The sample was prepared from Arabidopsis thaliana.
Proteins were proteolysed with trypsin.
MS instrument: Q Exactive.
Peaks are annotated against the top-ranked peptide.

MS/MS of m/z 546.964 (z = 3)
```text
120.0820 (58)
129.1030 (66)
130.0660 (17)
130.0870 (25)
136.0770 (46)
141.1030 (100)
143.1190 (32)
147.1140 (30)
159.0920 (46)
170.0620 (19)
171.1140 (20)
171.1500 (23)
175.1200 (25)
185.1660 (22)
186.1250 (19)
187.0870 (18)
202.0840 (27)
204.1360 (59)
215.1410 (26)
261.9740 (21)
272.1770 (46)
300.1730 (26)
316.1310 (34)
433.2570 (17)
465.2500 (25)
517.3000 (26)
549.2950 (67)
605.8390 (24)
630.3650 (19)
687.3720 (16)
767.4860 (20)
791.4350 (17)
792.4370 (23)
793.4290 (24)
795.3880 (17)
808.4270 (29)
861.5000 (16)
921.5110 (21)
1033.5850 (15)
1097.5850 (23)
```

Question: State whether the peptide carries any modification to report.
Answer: Yes, namely oxidation on M9.

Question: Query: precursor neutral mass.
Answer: The m/z less the proton mass (1.00728), all multiplied by 3, is 1637.870 Da.

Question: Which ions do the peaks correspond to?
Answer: 147.1140 y1+, 204.1360 y2+, 792.4370 y8+, 465.2500 y9++, 1097.5850 y11+, 549.2950 y11++, 605.8390 y12++, 300.1730 b2+, 129.1030 y1-H2O+, 130.0870 y1-NH3+, 186.1250 y2-H2O+, 1033.5850 y11-CH4SO+, 517.3000 y11-CH4SO++, 272.1770 a2+, 159.0920 W immonium

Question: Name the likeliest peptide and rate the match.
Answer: IWELPAHAM[Oxidation]TGLVGK
Confidence: 0.99

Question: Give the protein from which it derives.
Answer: 4-alpha-glucanotransferase DPE2 (DPE2, Q8RXD9), residues 571 to 585; the same sequence is also encoded elsewhere (other genes: 4).